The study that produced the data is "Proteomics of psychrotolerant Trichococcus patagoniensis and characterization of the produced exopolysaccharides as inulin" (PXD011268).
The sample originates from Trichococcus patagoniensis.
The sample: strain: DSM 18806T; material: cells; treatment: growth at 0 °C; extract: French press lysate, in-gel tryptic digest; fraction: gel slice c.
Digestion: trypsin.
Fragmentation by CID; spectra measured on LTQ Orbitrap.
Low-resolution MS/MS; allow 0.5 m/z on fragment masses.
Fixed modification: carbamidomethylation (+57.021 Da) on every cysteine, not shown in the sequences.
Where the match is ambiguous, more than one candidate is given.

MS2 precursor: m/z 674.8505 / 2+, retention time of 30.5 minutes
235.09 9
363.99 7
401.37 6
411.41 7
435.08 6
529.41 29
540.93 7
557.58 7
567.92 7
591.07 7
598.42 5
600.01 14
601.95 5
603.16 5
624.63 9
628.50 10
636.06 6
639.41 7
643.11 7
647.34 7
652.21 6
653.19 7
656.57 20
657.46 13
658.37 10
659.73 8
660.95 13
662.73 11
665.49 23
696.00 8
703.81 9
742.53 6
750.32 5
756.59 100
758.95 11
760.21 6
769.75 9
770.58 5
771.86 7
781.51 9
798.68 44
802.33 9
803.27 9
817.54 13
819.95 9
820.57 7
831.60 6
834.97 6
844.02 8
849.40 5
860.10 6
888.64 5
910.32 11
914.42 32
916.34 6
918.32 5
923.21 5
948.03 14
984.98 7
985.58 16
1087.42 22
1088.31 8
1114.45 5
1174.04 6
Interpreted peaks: [(401.37, "y3 +LLR"), (529.41, "y5 +GA"), (628.50, "y6 +V"), (742.53, "y7 +N"), (914.42, "y9 +GD"), (985.58, "y10 +A"), (1114.45, "y11 +E"), (235.09, "b2 +YA"), (363.99, "b3 +E"), (435.08, "b4 +A"), (802.33, "b8-H2O"), (803.27, "b8-NH3"), (849.40, "a9")]
Proposed sequence: YAEAGDNVGALLR
Est. probability: 0.99
Modifications: none; Molecular formula: C58H93N17O20; Theoretical neutral mass: 1347.6783 Da; Error: +6.1 ppm; Matched intensity: 21%; Taxon: Trichococcus patagoniensis; Specificity: one end was not made by the enzyme; Residues the ladder does not order: Y1-A2, G5-D6, G9-A10, L11-R13